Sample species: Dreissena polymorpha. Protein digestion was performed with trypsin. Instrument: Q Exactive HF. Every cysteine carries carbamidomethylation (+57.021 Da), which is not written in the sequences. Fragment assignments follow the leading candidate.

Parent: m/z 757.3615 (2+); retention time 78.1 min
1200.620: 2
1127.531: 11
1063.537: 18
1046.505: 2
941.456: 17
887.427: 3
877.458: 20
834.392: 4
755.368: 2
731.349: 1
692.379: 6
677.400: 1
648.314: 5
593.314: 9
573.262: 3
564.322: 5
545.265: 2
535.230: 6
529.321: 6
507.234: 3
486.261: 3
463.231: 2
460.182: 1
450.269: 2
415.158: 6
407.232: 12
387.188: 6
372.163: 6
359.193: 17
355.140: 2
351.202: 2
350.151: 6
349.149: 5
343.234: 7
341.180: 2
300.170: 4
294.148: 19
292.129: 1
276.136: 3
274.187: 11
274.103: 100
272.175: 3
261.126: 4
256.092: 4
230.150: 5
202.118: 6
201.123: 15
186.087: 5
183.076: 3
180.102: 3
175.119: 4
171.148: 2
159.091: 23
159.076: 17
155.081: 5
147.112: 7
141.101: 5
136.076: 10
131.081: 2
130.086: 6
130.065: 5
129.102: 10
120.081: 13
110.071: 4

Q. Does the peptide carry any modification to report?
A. Yes, list oxidation on M11.

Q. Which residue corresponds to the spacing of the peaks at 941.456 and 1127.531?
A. The residue matching the gap of 186.075 is tryptophan (W), residue mass 186.079.

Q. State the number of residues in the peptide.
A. The peptide is 12 residues long.

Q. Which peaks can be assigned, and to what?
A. 147.112 y1; 294.148 y2; 407.232 y3; 593.314 y4; 941.456 y7; 1127.531 y8; 159.076 b2; 274.103 b3; 387.188 b4; 573.262 b5; 129.102 y1-H2O; 130.086 y1-NH3; 230.150 y2-CH4SO; 276.136 y2-H2O; 343.234 y3-CH4SO; 692.379 y5-CH4SO; 877.458 y7-CH4SO; 1063.537 y8-CH4SO; 256.092 b3-H2O; 131.081 a2; 359.193 a4; 186.087 int(GQ); 261.126 int(LM[Oxidation]); 272.175 int(IW-CO); 292.129 int(QY); 300.170 int(IW); 349.149 int(GQY); 350.151 int(YW); 372.163 int(WGQ); 463.231 int(YWL); 535.230 int(WGQY); 136.076 Y immonium; 159.091 W immonium

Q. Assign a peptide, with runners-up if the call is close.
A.
1. TGDIWGQYWLM[Oxidation]K | 0.99

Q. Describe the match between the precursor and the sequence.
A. Against the calculated m/z of 757.3608, the error is +0.9 ppm.